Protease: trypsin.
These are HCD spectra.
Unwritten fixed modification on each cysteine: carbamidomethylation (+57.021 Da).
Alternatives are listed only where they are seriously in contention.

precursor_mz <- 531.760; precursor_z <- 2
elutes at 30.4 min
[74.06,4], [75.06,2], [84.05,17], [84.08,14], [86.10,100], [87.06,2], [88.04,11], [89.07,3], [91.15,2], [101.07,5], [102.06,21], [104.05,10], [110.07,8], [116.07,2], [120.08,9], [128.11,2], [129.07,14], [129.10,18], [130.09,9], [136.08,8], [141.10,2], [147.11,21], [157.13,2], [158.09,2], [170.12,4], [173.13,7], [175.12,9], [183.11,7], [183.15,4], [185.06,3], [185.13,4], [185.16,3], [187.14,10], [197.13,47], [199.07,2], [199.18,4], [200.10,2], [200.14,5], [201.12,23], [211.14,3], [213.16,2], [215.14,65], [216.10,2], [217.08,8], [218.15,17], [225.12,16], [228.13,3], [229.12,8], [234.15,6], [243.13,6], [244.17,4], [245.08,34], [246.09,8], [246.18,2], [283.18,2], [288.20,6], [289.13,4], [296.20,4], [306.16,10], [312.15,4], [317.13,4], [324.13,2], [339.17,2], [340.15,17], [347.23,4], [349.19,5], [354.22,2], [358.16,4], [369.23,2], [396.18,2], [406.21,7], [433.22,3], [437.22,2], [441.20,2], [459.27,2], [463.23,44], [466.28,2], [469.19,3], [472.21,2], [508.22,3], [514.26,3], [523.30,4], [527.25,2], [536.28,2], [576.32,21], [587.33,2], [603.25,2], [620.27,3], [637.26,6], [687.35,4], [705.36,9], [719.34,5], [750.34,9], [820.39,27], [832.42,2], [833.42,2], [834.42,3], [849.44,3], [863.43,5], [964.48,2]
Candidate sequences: {"EIDELGGMAK": "99%"}
Chemical formula: C44H75N11O17S; Share of listed intensity explained: 65%; Observed mass: 1061.505 Da; Stretches of unproven order: E1-I2
Fragment annotation: 86.10: imm. L/I; 215.14: a2; 463.23: y5; 245.08: int(DE); 820.39: y8; 201.12: y2-NH3; 102.06: a1; 147.11: y1; 576.32: y6; 129.10: y1-H2O; 340.15: b3-H2O; 84.05: imm. E-H2O; 218.15: y2; 225.12: b2-H2O; 84.08: imm. K-NH3; 88.04: imm. D; 104.05: imm. M; 705.36: y7; 130.09: y1-NH3; 217.08: int(DE-CO); 229.12: int(ID); 246.09: int(GGM); 406.21: y4; 243.13: b2; 349.19: y3; 200.14: y2-H2O; 687.35: y7-H2O; 358.16: b3; 317.13: int(GGMA); 228.13: int(LGG); 469.19: b4-H2O